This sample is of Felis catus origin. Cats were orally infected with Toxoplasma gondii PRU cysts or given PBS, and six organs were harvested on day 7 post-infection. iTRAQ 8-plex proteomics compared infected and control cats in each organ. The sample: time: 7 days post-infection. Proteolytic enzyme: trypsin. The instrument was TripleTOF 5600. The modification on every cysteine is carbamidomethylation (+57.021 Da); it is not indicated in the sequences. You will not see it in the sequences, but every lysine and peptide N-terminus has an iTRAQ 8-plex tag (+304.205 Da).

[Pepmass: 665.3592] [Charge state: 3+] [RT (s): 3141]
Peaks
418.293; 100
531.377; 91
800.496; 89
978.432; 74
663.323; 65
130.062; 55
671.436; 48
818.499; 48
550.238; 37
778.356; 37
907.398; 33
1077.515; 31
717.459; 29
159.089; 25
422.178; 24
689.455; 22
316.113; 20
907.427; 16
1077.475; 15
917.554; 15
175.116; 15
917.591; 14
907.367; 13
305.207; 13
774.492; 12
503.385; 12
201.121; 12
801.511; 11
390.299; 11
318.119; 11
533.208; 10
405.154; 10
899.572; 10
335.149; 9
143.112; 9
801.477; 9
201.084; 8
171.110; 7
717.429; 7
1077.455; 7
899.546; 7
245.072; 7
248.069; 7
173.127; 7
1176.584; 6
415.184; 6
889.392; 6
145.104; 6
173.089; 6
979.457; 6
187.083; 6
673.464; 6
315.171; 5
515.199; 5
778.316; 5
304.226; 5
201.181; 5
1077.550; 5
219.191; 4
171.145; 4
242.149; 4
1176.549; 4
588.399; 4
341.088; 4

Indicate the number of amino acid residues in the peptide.
14 residues in total.

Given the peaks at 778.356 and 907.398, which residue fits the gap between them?
A residue mass of 129.043, that of glutamate (E), matches the observed gap of 129.042.

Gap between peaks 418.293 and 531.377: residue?
The spacing of 113.084 matches leucine or isoleucine (L/I), whose residue mass is 113.084.

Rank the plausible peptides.
* LLWTVVAEDIQSCR (prob. 0.99)

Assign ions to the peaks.
418.293 b1, 531.377 b2, 800.496 b4-H2O, 978.432 y8, 663.323 y5, 818.499 b4, 550.238 y4, 778.356 y6, 907.398 y7, 1077.515 y9, 717.459 b3, 159.089 immonium W, 422.178 y3, 689.455 a3, 316.113 internal AED, 175.116 y1, 917.591 b5, 503.385 a2, 201.121 internal TV, 390.299 a1, 318.119 y2-NH3, 533.208 y4-NH3, 405.154 y3-NH3, 899.572 b5-H2O, 335.149 y2, 248.069 internal SC, 173.127 internal TV-CO, 1176.584 y10, 415.184 internal VAED, 889.392 y7-H2O, 242.149 internal IQ

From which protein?
Titin (TTN, A0ABI8A553), residues 22660 to 22673.

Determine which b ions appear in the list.
b1, b2, b3, b4 and b5.

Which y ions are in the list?
y1, y2, y3, y4, y5, y6, y7, y8, y9 and y10.